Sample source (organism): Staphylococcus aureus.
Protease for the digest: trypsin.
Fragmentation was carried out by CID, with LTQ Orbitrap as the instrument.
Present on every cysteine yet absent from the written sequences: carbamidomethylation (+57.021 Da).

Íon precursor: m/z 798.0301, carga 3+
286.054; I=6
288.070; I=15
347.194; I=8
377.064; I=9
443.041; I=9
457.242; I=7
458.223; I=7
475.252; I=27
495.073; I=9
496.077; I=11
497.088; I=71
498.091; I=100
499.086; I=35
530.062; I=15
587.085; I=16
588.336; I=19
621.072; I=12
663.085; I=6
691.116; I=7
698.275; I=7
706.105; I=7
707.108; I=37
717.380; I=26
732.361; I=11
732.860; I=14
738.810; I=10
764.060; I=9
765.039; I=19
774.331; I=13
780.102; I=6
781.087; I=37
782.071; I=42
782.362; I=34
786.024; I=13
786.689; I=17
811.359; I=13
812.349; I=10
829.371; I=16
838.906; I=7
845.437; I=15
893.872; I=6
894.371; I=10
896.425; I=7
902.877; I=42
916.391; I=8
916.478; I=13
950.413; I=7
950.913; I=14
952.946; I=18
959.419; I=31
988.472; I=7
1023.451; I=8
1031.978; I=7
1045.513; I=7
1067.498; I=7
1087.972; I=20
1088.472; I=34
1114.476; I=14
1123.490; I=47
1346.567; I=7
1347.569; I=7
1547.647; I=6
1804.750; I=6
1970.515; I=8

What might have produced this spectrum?
1. EEASANNLSDTSQEAQEIQEAK, 99%

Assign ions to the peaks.
347.19 y3 +EAK
475.25 y4 +Q
588.34 y5 +I
717.38 y6 +E
845.44 y7 +Q
916.48 y8 +A
1045.51 y9 +E
782.36 y14++
838.91 y15++ +L
952.95 y17++ +NN
988.47 y18++ +A
1031.98 y19++ +S
1067.50 y20++ +A
829.37 b8
1347.57 b13
1547.65 b15 +EA
1804.75 b17 +QE
457.24 y4-H2O
458.22 y4-NH3
698.28 b7-H2O
811.36 b8-H2O
812.35 b8-NH3
1114.48 b11-H2O